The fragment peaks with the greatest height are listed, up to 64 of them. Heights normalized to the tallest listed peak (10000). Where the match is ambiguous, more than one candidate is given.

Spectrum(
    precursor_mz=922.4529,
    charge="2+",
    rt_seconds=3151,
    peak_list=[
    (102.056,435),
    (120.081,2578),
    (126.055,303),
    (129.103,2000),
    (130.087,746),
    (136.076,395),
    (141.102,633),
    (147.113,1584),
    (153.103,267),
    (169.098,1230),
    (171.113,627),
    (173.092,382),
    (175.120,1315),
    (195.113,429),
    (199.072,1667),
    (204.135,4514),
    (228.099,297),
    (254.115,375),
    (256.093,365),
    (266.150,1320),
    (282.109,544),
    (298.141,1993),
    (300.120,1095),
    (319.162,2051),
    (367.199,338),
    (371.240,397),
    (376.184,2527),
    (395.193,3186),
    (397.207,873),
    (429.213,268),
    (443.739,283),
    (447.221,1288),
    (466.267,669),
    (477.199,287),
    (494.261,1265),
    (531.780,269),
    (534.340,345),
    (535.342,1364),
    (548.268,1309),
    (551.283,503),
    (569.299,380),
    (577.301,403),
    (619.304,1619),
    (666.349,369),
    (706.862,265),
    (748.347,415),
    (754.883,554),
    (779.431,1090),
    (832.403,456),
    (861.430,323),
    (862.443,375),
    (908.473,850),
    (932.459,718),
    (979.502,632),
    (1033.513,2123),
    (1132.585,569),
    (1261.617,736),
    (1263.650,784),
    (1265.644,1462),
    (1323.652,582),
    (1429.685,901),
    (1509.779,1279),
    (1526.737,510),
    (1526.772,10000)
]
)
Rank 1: DTTPPAEVTALEATAGN[Deamidated]GK (very strong, 99%)
Molecular formula: C77H126N20O32
Precursor error: +3.5 ppm
Share of listed intensity explained: 69%
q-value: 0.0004
Source protein: Fibronectin type-III domain-containing protein (HMPREF9195_00674, A0AA87NW58)
Residues: 36-54
Observed mass: 1842.891 Da
Residues the ladder does not order: D1-T3, P4-A6
Explained peaks:
ion	m/z
y1	147.113
y2	204.135
y3	319.162
y4	376.184
y5	447.221
y6	548.268
y7	619.304
y8	748.347
y9	861.430
y10	932.459
y11	1033.513
y12	1132.585
y13	1261.617
y16	1526.772
y1-H2O	129.103
y1-NH3	130.087
y16-H2O(2+)	754.883
b2-H2O	199.072
b3-H2O	300.120
internal-PA-CO	141.102
internal-PA	169.098
internal-TA	173.092
internal-PP	195.113
internal-PPA	266.150
internal-PAE	298.141
internal-TPPA	367.199
internal-PPAE	395.193
internal-TTPP	397.207
internal-PPAEV	494.261
imm E	102.056

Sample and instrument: Sample conditions: material: cell pellet. Peptides were generated by digestion with trypsin. Instrument = Q Exactive.